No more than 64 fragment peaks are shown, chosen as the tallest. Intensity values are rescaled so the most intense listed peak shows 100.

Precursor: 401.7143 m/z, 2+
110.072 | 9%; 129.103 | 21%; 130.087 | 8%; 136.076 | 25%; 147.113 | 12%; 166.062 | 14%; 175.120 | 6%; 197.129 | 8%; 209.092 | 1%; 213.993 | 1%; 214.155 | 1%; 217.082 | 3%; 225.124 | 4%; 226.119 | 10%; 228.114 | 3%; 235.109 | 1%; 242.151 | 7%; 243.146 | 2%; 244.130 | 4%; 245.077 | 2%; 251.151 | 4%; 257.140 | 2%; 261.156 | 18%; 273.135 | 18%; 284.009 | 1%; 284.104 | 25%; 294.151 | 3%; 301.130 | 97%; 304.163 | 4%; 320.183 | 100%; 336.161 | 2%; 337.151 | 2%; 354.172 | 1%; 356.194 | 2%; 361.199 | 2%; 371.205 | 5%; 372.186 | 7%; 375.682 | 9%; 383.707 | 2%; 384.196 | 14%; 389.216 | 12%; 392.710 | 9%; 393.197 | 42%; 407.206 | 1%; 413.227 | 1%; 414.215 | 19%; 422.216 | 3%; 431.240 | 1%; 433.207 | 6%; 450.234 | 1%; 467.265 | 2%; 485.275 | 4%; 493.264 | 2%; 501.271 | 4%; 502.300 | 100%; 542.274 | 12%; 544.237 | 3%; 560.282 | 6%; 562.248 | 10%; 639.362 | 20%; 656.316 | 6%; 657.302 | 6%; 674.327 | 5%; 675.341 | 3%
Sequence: YHLQNK (98%)
Formula: C36H55N11O10 | Theoretical neutral mass: 801.4133 Da | Precursor mass error: +0.9 ppm | Explained intensity: 76% | Backbone bonds with an ion: 5 of 5 | From protein: Trafficking protein particle complex subunit 11 (TRAPPC11, Q7Z392) | Location: 1034-1039 | Protein's organism: Homo sapiens | Observed mass: 801.414 Da | Order not fixed by the main ion series: none
Peak identities:
mz,ion
110.07,Imm-H
129.10,y1-H2O
130.09,y1-NH3
136.08,Imm-Y
147.11,y1
214.16,internal LQ-CO
242.15,internal LQ
243.15,y2-H2O
244.13,y2-NH3
251.15,internal HL
261.16,y2
273.14,a2
301.13,b2
320.18,y5(2+)
356.19,internal LQN
371.21,y3-H2O
372.19,y3-NH3
389.22,y3
392.71,precursor-H2O(2+)
393.20,precursor-NH3(2+)
414.22,b3
485.28,y4-NH3
502.30,y4
542.27,b4
639.36,y5
656.32,b5

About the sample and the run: Biological source: Homo sapiens. Digestion protease: trypsin. The method of fragmentation was HCD.